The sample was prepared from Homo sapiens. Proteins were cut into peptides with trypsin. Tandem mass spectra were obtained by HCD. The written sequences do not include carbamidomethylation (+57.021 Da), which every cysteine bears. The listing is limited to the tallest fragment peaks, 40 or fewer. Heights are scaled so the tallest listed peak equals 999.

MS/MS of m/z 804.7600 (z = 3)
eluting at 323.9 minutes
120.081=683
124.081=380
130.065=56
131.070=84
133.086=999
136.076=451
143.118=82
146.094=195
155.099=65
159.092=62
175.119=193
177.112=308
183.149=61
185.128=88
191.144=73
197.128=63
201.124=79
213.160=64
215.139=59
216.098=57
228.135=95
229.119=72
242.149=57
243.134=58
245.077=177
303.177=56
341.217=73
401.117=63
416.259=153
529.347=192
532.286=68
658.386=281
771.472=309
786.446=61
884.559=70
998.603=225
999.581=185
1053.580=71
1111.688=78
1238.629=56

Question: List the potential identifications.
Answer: EDFINYVQYEINLLELIQR (confidence 0.90)

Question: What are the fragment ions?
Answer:
ion	m/z
imm. F	120.081
imm. Y	136.076
y1	175.119
int. EI-28	215.139
int. IN	228.135
int. IQ	242.149
int. EI	243.134
b2	245.077
y2	303.177
int. INL	341.217
y3	416.259
y4	529.347
y5	658.386
y6	771.472
y7	884.559
y8	998.603
y9	1111.688

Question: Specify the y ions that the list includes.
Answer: y1, y2, y3, y4, y5, y6, y7, y8 and y9.

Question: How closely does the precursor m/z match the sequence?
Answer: +8.7 ppm, based on a calculated m/z of 804.7530.

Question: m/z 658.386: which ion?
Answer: The m/z 658.386 peak is y5, meaning the last 5 residues (ELIQR), charge 1+.

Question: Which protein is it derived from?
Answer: U3 small nucleolar RNA-associated protein 6 homolog (UTP6, Q9NYH9), residues 52 to 70.